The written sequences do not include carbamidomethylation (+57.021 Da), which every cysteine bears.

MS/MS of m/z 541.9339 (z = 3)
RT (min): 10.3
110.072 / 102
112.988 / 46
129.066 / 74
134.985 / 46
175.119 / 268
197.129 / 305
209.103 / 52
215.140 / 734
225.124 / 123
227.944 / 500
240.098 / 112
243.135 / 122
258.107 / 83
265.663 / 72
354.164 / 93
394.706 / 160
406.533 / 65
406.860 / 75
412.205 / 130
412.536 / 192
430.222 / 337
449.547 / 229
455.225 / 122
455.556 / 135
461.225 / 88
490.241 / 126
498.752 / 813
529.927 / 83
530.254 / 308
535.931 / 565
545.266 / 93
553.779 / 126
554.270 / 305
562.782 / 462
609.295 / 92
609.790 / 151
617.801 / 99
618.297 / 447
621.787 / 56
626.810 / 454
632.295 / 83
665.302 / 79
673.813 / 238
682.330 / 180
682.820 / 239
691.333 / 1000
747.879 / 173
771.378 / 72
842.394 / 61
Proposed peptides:
#1 ELEQQHAEEQARR, 0.99
PTMs: none | Monoisotopic mass: 1622.7761 Da | Precursor mass error: +2.3 ppm | Matched intensity: 70% | Bonds covered: 9 of 12 | Protein's organism: Heterocephalus glaber | Order not shown by the fragments: Q10-R12
Peak labels: 175.119 y1, 265.663 y4^2, 394.706 y6^2, 430.222 y7^2, 498.752 y8^2, 562.782 y9^2, 626.810 y10^2, 691.333 y11^2, 461.225 y11^3, 747.879 y12^2, 243.135 b2, 771.378 y6-NH3, 490.241 y8-NH3^2, 553.779 y9-H2O^2, 554.270 y9-NH3^2, 617.801 y10-H2O^2, 618.297 y10-NH3^2, 682.330 y11-H2O^2, 682.820 y11-NH3^2, 225.124 b2-H2O, 354.164 b3-H2O, 215.140 a2, 535.931 p-H2O^3, 209.103 int HA, 240.098 int EQ-H2O, 258.107 int EQ, 110.072 imm. H

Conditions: The study's record names Mus musculus and Heterocephalus glaber. The study asks how naked mole-rat hearts handle glycogen under anoxia and whether amylase protein is present in naked mole-rat and mouse organs. Heart, liver and brain homogenates from both species were separated by SDS-PAGE, and bands in the expected amylase size ranges were excised and analysed by proteomics to verify amylase. Recorded for this sample: extract: in-gel tryptic digest. Cleavage enzyme: trypsin. Spectra from Orbitrap Exploris 480, fragmentation method HCD.